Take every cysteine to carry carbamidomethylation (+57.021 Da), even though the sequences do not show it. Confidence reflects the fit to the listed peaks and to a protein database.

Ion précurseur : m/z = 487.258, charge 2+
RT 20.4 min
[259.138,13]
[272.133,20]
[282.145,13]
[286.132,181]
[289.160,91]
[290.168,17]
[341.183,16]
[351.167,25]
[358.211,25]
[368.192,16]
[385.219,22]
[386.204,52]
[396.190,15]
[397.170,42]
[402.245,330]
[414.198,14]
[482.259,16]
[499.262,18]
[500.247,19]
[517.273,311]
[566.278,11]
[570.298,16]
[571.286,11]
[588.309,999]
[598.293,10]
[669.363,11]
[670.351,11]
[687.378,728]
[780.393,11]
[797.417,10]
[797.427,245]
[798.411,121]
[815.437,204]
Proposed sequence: SAQVADLGGR
How sure: 99%
Lower-ranked matches: none found
Formula: C39H68N14O15; Monoisotopic mass: 972.4989 Da; Explained intensity: 90%; Cleavages seen: 6 of 9; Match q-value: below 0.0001; Protein match: non-specific protein-tyrosine kinase (CCNA_00163, A0A0H3C4L4); Location: 316-325; Species: Caulobacter vibrioides; Neutral mass: 972.501 Da
Peak labels: y6 588.31, y7 687.38, y4 402.25, y5 517.27, y8-18 797.43, y8 815.44, y8-17 798.41, y3 289.16, b4 386.20, a4 358.21, y4-17 385.22, y3-17 272.13, y5-17 500.25, y5-18 499.26, y6-18 570.30, b4-18 368.19, QVAD internal 414.20, y5^2 259.14, y6-17 571.29, y7-18 669.36, y7-17 670.35

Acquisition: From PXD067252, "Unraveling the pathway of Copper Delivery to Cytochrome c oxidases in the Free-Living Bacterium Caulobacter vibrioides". The sample was taken from Caulobacter vibrioides NA1000. The proteins had been digested by trypsin. Tandem mass spectra were obtained on timsTOF Pro.